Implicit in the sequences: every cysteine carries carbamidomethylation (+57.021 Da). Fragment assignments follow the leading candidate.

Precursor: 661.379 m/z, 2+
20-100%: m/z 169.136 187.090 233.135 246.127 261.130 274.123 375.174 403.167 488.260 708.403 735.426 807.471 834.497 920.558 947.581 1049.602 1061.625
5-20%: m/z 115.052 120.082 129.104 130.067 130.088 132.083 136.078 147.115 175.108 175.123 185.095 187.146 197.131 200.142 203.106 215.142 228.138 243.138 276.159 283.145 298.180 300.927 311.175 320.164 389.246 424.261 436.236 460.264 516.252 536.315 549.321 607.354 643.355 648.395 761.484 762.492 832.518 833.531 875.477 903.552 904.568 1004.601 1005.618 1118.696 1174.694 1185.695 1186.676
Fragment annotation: 233.14 -> a2 | 834.50 -> y7 | 1061.63 -> y9 | 735.43 -> y6 | 261.13 -> b2 | 375.17 -> b3 | 947.58 -> y8 | 488.26 -> b4 | 648.40 -> y5 | 549.32 -> y4 | 120.08 -> immonium F | 460.26 -> a4 | 436.24 -> y3 | 197.13 -> b2-CH4SO | 311.18 -> b3-CH4SO | 200.14 -> internal-IN-CO | 228.14 -> internal-IN | 424.26 -> b4-CH4SO | 175.12 -> y1
Peptide candidates:
1. M(+15.99)INIVSVLFNR, probability 0.99
Molecular formula: C59H100N16O16S; Theoretical neutral mass: 1320.7224 Da; Matched intensity: 46%; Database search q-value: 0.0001; Measured neutral mass: 1320.743 Da; Residues whose order the peaks leave open: M1-I2, F9-N10
Probably co-isolated: SWELVTAFLEK (2+, m/z 661.86): 147.12 -> y1 | 274.12 -> b2 | 276.16 -> y2 | 389.25 -> y3 | 403.17 -> b3 | 516.25 -> b4 | 536.32 -> y4 | 607.35 -> y5 | 708.40 -> y6 | 807.47 -> y7 | 920.56 -> y8 | 1049.60 -> y9

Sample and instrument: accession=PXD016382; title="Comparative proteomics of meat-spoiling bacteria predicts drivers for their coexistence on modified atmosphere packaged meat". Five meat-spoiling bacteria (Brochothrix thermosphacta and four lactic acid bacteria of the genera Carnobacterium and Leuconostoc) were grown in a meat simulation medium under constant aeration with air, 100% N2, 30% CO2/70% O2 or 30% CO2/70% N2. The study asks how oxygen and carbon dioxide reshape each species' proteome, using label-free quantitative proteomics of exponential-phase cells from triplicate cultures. The digest was prepared with trypsin. Instrument: Q Exactive HF-X (fragmentation by HCD).